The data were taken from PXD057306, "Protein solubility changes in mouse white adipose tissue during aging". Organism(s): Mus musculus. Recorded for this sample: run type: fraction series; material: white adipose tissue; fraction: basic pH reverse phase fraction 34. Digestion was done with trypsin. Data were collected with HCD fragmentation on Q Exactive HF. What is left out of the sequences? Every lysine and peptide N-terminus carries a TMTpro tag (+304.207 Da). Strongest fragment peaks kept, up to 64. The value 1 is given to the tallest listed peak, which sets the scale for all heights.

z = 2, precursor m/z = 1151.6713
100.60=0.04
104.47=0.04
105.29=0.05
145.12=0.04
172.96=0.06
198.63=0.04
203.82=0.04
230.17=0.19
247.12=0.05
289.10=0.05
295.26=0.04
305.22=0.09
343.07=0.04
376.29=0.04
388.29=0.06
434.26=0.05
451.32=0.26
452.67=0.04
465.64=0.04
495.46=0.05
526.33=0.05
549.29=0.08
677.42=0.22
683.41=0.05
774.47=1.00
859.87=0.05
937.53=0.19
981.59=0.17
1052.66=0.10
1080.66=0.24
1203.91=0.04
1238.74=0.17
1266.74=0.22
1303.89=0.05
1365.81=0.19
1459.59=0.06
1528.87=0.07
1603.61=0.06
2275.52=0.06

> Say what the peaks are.
305.22 [cleaved tag], 434.26 [b(1)], 451.32 [y(1)], 549.29 [b(2)], 677.42 [y(3)], 683.41 [b(6)++], 774.47 [y(4)], 937.53 [y(5)], 981.59 [b(3)], 1052.66 [a(4)], 1080.66 [b(4)], 1238.74 [a(5)], 1266.74 [b(5)], 1365.81 [b(6)], 1528.87 [b(7)]

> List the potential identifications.
EDKVWVYPPEK
Assignment confidence: 0.99
Close rivals: none